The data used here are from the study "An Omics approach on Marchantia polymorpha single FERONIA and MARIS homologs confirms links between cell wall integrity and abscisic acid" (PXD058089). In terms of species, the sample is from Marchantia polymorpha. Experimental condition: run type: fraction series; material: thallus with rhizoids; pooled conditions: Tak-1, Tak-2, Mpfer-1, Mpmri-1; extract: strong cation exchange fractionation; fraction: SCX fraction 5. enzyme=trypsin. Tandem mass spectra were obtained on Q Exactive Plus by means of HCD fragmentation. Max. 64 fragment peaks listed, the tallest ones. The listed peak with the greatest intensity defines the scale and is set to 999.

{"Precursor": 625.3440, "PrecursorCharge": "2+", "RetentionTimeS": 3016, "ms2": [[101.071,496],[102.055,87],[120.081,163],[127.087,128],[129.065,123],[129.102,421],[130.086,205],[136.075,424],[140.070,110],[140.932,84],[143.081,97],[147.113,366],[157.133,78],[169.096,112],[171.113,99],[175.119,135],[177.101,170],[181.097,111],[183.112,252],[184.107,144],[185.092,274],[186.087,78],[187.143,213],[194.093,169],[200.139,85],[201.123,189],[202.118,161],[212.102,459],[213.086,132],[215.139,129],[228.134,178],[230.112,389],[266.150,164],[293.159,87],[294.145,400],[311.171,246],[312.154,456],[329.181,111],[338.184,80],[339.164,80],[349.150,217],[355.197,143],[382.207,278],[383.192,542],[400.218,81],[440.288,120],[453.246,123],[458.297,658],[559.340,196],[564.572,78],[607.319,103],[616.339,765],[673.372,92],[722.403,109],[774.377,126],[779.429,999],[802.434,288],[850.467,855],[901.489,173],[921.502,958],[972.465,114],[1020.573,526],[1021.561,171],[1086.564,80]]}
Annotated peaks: y1+ +K (147.11), y4+ +PTI (458.30), y5+ +T (559.34), y6+ +Y (722.40), y7+ +G (779.43), y8+ +A (850.47), y9+ +A (921.50), y10+ +V (1020.57), b2+ +QT (230.11), b3+ +V (329.18), b4+ +A (400.22), y1-H2O+ (129.10), y1-NH3+ (130.09), y4-H2O+ (440.29), b2-H2O+ (212.10), b2-NH3+ (213.09), b3-H2O+ (311.17), b3-NH3+ (312.15), b4-H2O+ (382.21), b4-NH3+ (383.19), b5-H2O+ (453.25), b8-H2O+ (774.38), a1+ (101.07), a2+ (202.12), p-H2O++ (616.34), int(AG) (129.07), int(AA) (143.08), int(VA) (171.11), int(TV-H2O) (183.11), int(TI-CO) (187.14), int(TV) (201.12), int(TI) (215.14), immonium Y (136.08)
Match: QTVAAGYTPTIK (favoured); QTVAAGYTPTLK (outside chance)
Leucine and isoleucine cannot be told apart here.